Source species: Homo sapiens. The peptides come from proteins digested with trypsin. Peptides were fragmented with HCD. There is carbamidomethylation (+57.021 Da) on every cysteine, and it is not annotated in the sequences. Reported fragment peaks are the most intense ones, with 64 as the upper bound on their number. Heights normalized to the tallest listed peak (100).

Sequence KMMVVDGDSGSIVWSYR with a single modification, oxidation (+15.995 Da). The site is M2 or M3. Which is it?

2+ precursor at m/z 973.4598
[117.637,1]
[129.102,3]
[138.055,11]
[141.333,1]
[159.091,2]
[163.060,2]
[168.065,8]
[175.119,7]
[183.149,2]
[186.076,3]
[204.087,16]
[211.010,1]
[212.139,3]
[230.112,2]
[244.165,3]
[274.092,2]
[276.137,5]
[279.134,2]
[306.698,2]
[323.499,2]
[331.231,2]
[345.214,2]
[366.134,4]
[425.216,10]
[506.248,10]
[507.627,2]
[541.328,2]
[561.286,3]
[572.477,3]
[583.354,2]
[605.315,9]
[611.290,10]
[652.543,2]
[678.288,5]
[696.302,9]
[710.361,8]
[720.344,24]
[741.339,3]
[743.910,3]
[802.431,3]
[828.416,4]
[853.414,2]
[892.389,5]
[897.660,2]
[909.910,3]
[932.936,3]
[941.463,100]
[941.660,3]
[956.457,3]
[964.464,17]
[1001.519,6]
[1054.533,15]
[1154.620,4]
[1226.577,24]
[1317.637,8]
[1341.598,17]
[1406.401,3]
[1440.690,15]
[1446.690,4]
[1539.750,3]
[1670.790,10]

The assignment to M2 agrees with b2 at 276.137 and y15 at 1670.790, while the assignment to M3 does not. Answer: M2 (KM(ox)MVVDGDSGSIVWSYR).

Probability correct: 0.98
Peak assignments: 941.463 -> parent-CH4SO 2+; 720.344 -> b6; 1226.577 -> y11; 964.464 -> parent-H2O 2+; 1341.598 -> y12; 1054.533 -> y9; 1440.690 -> y13; 611.290 -> y4; 1670.790 -> y15; 425.216 -> y3; 506.248 -> b4; 605.315 -> b5; 1317.637 -> b13-H2O; 710.361 -> y5; 175.119 -> y1; 276.137 -> b2; 892.389 -> b8; 212.139 -> b2-CH4SO; 1539.750 -> y14; 159.091 -> imm(W)